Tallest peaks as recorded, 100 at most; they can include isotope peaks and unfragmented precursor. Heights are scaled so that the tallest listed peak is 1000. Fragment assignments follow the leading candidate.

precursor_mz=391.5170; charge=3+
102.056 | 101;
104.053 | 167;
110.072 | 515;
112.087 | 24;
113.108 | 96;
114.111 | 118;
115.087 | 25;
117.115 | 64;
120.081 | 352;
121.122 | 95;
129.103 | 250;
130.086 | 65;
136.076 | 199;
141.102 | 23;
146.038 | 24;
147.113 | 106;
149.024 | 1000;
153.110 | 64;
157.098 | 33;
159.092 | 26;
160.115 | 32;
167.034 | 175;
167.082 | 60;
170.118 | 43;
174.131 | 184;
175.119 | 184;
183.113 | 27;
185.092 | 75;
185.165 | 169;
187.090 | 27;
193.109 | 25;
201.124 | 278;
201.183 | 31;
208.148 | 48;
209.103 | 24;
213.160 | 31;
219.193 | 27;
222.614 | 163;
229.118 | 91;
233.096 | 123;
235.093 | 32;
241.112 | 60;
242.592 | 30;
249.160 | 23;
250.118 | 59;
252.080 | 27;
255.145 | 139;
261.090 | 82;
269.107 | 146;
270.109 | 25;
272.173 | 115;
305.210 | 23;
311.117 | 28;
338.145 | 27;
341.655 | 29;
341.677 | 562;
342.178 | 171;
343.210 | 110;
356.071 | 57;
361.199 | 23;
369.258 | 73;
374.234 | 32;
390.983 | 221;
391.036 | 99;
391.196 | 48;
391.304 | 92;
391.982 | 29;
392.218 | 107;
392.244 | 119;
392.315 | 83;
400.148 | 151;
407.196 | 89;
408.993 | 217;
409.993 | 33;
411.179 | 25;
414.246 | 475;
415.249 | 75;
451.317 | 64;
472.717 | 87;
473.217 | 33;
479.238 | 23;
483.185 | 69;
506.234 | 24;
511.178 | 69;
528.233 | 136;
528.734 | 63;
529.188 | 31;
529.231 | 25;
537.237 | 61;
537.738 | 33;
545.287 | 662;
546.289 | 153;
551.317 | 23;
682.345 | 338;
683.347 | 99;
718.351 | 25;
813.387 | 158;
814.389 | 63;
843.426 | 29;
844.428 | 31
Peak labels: y5 = 545.287, y6^2 = 341.677, H immonium = 110.072, y4 = 414.246, y6 = 682.345, a2 = 201.124, y1 = 175.119, y6^2 isotope = 342.178, M immonium = 104.053, y7 = 813.387, y5 isotope = 546.289, int(MMH) = 400.148, int(MH) = 269.107, y2-NH3 = 255.145, y9-H2O^2 = 528.233, int(EM-CO) = 233.096, y2 = 272.173, y3 = 343.210, E immonium = 102.056, y6 isotope = 683.347, b2 = 229.118, y7^2 = 407.196, y8^2 = 472.717, int(EM) = 261.090, y4 isotope = 415.249, y9-H2O^2 isotope = 528.734, y7 isotope = 814.389, y9^2 = 537.237, int(MH-CO) = 241.112, y9^2 isotope = 537.738, y8^2 isotope = 473.217, int(EMMH) = 529.188, y9-H2O^2 2nd isotope = 529.231, int(HMAA) = 411.179, int(MH) isotope = 270.109, R-NH3 immonium = 112.087
Suggested sequence: VEMMHMAAPR
Match probability: 99%
Other possibilities: none
Chemical formula: C48H81N15O13S3
Calculated monoisotopic mass: 1171.5300 Da
Cleavages seen: 9 of 9
Source protein: NADH dehydrogenase [ubiquinone] iron-sulfur protein 7, mitochondrial (NDUFS7, O75251)
Protein positions: 91-100
Neutral mass: 1171.529 Da
Stretches of unproven order: none

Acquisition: In terms of species, the sample is from Homo sapiens. Experimental condition: material: kidney tissue; method: LC-MS/MS, Q Exactive HF. The method of fragmentation was HCD.